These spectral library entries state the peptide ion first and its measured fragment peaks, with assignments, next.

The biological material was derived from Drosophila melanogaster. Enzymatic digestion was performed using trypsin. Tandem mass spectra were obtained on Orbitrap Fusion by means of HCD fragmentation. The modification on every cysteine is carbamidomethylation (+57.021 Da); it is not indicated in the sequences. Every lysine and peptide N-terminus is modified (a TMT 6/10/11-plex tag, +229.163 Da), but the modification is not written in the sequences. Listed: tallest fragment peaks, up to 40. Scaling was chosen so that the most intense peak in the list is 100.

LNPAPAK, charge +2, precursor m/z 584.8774
110.07; 23 / 120.08; 6 / 141.01; 6 / 173.15; 6
175.12; 6 / 176.16; 6 / 188.16; 11 / 212.10; 5 int(NP)
227.96; 15 / 229.17; 5 / 230.17; 100 intact tag / 248.18; 8
266.11; 5 / 301.24; 8 / 315.26; 29 a(1) / 343.25; 32 b(1)
365.73; 8 / 376.28; 23 y(1) / 396.73; 7 / 428.42; 5
429.30; 5 a(2) / 447.31; 10 y(2) / 457.30; 33 b(2) / 473.33; 20
526.36; 5 a(3) / 544.37; 68 y(3) / 554.35; 9 b(3) / 563.34; 11
597.39; 11 y(4)-H2O / 615.40; 10 y(4) / 625.39; 12 b(4) / 712.46; 42 y(5)
826.50; 12 y(6) / 858.75; 5 / 935.17; 6 / 1010.61; 15
1014.61; 8 / 1190.98; 6
Posterior probability: 99%

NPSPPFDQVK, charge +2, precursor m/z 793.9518
110.07; 17 / 136.08; 15 / 175.12; 10 / 175.16; 7
176.16; 7 / 183.15; 7 / 188.16; 9 / 227.96; 20
230.17; 100 intact tag / 316.22; 23 a(1) / 344.21; 63 b(1) / 374.22; 12
376.28; 39 y(1) / 417.27; 10 / 441.27; 8 b(2) / 445.26; 17
457.21; 11 int(PPFD) / 500.30; 11 a(3) / 520.33; 8 / 528.30; 32 b(3)
530.81; 28 / 585.27; 7 int(PPFDQ) / 603.40; 25 y(3) / 633.41; 10
718.43; 9 y(4) / 744.41; 8 / 758.94; 8 / 785.94; 13
843.55; 16 / 902.48; 8 / 962.55; 12 y(6) / 963.55; 17
985.50; 8 / 1059.61; 20 y(7) / 1060.61; 40 / 1143.70; 7
1147.64; 8 / 1244.69; 17 / 1429.76; 13 / 1430.78; 17
Posterior probability: 99%

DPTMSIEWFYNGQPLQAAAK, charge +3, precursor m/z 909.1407
110.07; 27 / 120.08; 38 Imm-F / 136.08; 45 Imm-Y / 141.10; 16
159.09; 47 Imm-W / 169.10; 14 / 175.12; 24 / 200.14; 100
207.12; 15 / 211.14; 16 / 226.12; 14 / 227.95; 17
227.96; 42 / 228.13; 27 / 230.17; 45 intact tag / 240.13; 38
282.18; 19 / 288.20; 30 / 311.17; 14 / 345.20; 22 b(1)
353.22; 22 / 376.27; 40 y(1) / 447.31; 28 y(2) / 475.19; 17
481.28; 12 int(PLQAA) / 518.35; 26 y(3) / 554.30; 44 / 589.39; 37 y(4)
604.23; 26 / 717.45; 14 y(5) / 761.37; 30 b(5) / 780.40; 87
891.43; 64 / 892.42; 18 / 927.58; 37 y(7) / 1003.50; 52 b(7)
1189.58; 14 b(8) / 1462.74; 14 / 2126.36; 13 / 2239.80; 19
Posterior probability: 99%

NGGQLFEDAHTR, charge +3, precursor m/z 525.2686
110.07; 30 Imm-H / 120.08; 100 Imm-F / 175.12; 18 y(1) / 198.11; 4 y(3)-H2O(2+)
207.12; 6 y(3)(2+) / 209.10; 10 int(AH) / 229.63; 4 / 230.17; 13 intact tag
239.11; 5 int(HT) / 242.63; 4 y(4)(2+) / 249.12; 4 int(FE-CO) / 276.17; 11 y(2)
277.12; 4 int(FE) / 300.15; 3 y(5)(2+) / 324.13; 4 int(DAH) / 344.21; 9 b(1)
378.19; 4 / 396.20; 4 y(3)-NH3 / 401.23; 19 b(2) / 407.17; 5
413.22; 8 y(3) / 430.26; 7 a(3) / 458.26; 46 b(3) / 467.24; 4 y(4)-NH3
475.28; 36 / 484.26; 38 y(4) / 493.30; 6 / 558.32; 42 a(4)
569.29; 3 b(4)-NH3 / 582.27; 3 y(5)-NH3 / 586.31; 95 b(4) / 599.29; 26 y(5)
654.38; 12 / 671.40; 11 a(5) / 682.37; 5 b(5)-NH3 / 699.40; 24 b(5)
710.32; 7 y(6)-H2O / 728.33; 34 y(6) / 875.40; 23 y(7) / 988.48; 4 y(8)
Posterior probability: 99%